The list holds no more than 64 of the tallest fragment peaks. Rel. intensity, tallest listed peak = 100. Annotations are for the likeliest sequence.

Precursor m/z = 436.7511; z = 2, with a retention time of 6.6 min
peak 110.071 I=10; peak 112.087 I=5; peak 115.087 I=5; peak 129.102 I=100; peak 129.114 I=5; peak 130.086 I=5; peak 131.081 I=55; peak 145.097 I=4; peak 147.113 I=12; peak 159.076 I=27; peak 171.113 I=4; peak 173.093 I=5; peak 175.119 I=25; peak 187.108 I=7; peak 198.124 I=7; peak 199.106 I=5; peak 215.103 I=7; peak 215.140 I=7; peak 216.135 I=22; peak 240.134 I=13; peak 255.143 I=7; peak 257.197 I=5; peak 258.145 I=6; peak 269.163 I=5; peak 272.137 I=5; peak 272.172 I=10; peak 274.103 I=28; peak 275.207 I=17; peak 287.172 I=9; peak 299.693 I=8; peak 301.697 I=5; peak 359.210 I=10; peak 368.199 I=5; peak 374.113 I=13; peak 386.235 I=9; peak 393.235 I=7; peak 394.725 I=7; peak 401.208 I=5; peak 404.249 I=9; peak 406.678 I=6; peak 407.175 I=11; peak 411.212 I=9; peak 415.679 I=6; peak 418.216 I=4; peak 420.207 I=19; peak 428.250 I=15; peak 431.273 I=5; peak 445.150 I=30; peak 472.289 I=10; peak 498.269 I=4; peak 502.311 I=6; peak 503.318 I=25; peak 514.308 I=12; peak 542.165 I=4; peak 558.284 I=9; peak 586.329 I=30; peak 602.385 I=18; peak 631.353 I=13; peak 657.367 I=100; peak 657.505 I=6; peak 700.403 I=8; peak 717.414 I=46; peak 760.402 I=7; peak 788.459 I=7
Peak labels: 112.087 imm R-NH3 | 129.114 imm R | 175.119 y1 | 198.124 b2-H2O | 199.106 b2-NH3 | 216.135 b2 | 255.143 y2-NH3 | 269.163 b3-H2O | 272.172 y2 | 287.172 b3 | 393.235 y7++ | 472.289 y4 | 586.329 y5 | 657.367 y6
Sequences that fit: {"SKANTVPR": "almost certain, 99%"}
Monoisotopic mass: 871.4876 Da
Species: Akkermansia muciniphila
Residues whose order the peaks leave open: T5-V6

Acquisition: Origin (species): Akkermansia muciniphila ATCC BAA-835. Recorded for this sample: strain: MucT (ATCC BAA-835); material: cells; medium: basal medium; treatment: vehicle control; time: 12 h. Protease: trypsin. Run on Orbitrap Exploris 480, fragmented with HCD.